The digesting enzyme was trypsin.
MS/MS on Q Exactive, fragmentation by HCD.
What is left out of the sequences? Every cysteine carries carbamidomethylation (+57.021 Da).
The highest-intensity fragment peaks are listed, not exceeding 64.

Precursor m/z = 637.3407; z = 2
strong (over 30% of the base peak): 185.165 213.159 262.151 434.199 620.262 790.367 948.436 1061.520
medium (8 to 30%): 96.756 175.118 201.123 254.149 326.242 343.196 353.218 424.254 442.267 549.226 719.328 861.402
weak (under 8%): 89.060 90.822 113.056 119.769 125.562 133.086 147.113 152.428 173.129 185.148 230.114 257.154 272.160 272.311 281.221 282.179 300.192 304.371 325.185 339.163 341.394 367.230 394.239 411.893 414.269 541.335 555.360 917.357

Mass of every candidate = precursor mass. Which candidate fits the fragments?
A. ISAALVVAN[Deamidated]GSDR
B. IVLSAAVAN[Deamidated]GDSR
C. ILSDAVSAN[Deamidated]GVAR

B (IVLSAAVAN[Deamidated]GDSR). Matched b and y fragment ions: 9 for A, 12 for B and 1 for C.

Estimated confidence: 99%
Annotation:
mz,ion
173.129,internal-LS-CO
175.118,y1
185.165,a2
201.123,internal-LS
213.159,b2
230.114,internal-SAA
254.149,internal-LSA-H2O
262.151,y2
272.160,internal-LSA
282.179,internal-VLS-H2O
300.192,internal-VLS
326.242,b3
343.196,internal-LSAA
434.199,y4
549.226,y5
620.262,y6
719.328,y7
790.367,y8
861.402,y9
948.436,y10
1061.520,y11